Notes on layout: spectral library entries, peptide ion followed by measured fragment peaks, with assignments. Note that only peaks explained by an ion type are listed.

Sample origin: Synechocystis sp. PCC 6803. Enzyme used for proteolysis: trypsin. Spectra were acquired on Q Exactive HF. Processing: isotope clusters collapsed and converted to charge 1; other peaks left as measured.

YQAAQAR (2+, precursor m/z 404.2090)
101.07, 27 [imm Q]
136.08, 999 [imm Y]
158.09, 13 [y1-NH3]
175.12, 72 [y1]
200.10, 21 [internal QA]
229.13, 15 [y2-NH3]
246.16, 39 [y2]
271.14, 40 [internal QAA]
275.10, 92 [b2-NH3]
292.13, 149 [b2]
342.18, 12 [internal AAQA]
357.19, 24 [y3-NH3]
363.17, 22 [b3]
374.21, 37 [y3]
428.22, 15 [y4-NH3]
445.25, 145 [y4]
499.26, 24 [y5-NH3]
516.29, 926 [y5]
627.32, 271 [y6-NH3]
644.35, 158 [y6]
Posterior probability: 99%

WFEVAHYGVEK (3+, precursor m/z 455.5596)
102.06, 135 [imm E]
110.07, 574 [imm H]
120.08, 658 [imm F]
129.10, 453 [y1-H2O]
130.09, 411 [y1-NH3]
136.08, 234 [imm Y]
147.11, 497 [y1]
159.09, 999 [imm W]
258.14, 132 [y2-H2O]
276.15, 140 [y2]
366.69, 75 [y6(2+)]
432.24, 220 [y4]
595.31, 437 [y5]
732.37, 240 [y6]
803.40, 354 [y7]
902.47, 197 [y8]
Posterior probability: 99%

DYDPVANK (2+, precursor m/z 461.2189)
129.10, 146 [y1-H2O]
130.09, 28 [y1-NH3]
136.08, 200 [imm Y]
147.11, 64 [y1]
169.13, 48 [internal PV-CO]
197.13, 48 [internal PV]
213.09, 17 [internal DP]
244.13, 16 [y2-NH3]
251.10, 999 [a2]
261.09, 23 [b2-H2O]
261.16, 104 [y2]
264.66, 37 [y5(2+)]
268.17, 35 [internal PVA]
279.10, 181 [b2]
312.15, 28 [internal DPV]
315.17, 16 [y3-NH3]
332.19, 182 [y3]
376.11, 15 [b3-H2O]
382.21, 28 [internal PVAN]
383.19, 47 [internal DPVA]
394.12, 35 [b3]
431.26, 41 [y4]
511.29, 21 [y5-NH3]
528.31, 491 [y5]
625.33, 14 [y6-H2O]
643.34, 210 [y6]
Posterior probability: 99%

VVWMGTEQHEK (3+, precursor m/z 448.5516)
104.05, 78 [imm M]
110.07, 79 [imm H]
129.10, 117 [y1-H2O]
130.09, 55 [y1-NH3]
147.11, 95 [y1]
159.09, 560 [imm W]
171.15, 999 [a2]
199.14, 212 [b2]
258.16, 61 [internal VW-CO]
276.16, 54 [y2]
286.15, 75 [internal VW]
290.13, 220 [internal WM-CO]
318.13, 45 [internal WM]
413.21, 114 [y3]
541.27, 65 [y4]
564.74, 69 [y9-NH3(2+)]
670.31, 49 [y5]
810.37, 51 [y7-H2O]
828.38, 650 [y7]
941.41, 70 [y8-H2O]
959.42, 313 [y8]
Posterior probability: 99%

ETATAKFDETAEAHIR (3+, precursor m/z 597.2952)
102.06, 602 [a1]
175.12, 196 [y1]
203.10, 471 [a2]
213.09, 616 [b2-H2O]
231.10, 159 [b2]
248.65, 165 [y4(2+)]
385.17, 326 [b4-H2O]
425.26, 457 [y3]
496.30, 754 [y4]
625.34, 852 [y5]
696.38, 999 [y6]
797.43, 395 [y7]
846.40, 341 [b8-H2O]
926.47, 180 [y8]
1188.56, 241 [y10]
Posterior probability: 99%